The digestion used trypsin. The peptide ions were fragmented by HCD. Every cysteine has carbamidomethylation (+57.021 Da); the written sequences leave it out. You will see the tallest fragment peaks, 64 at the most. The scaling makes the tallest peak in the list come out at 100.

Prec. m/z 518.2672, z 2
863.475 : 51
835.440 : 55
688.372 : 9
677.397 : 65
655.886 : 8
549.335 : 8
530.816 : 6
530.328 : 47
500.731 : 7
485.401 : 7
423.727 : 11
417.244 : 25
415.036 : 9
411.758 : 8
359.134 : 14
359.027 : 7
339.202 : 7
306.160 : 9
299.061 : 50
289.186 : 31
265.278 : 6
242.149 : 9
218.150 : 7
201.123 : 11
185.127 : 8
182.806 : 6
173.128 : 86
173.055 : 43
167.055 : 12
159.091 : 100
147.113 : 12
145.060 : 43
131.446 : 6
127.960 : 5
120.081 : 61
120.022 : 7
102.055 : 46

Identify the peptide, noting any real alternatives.
#1 (+43.01)-EWFLQAAK - high, 99%

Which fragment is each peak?
y1 at 147.113 | y2 at 218.150 | y3 at 289.186 | y4 at 417.244 | y5 at 530.328 | y6 at 677.397 | y6^2 at 339.202 | y7 at 863.475 | b1 at 173.055 | b2 at 359.134 | y2-17 at 201.123 | y7-17^2 at 423.727 | a1 at 145.060 | int(LQ) at 242.149 | imm E at 102.055 | imm F at 120.081 | imm W at 159.091

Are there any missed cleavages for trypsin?
No missed sites.

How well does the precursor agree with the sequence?
Calculation gives m/z 518.2665, hence an error of +1.3 ppm.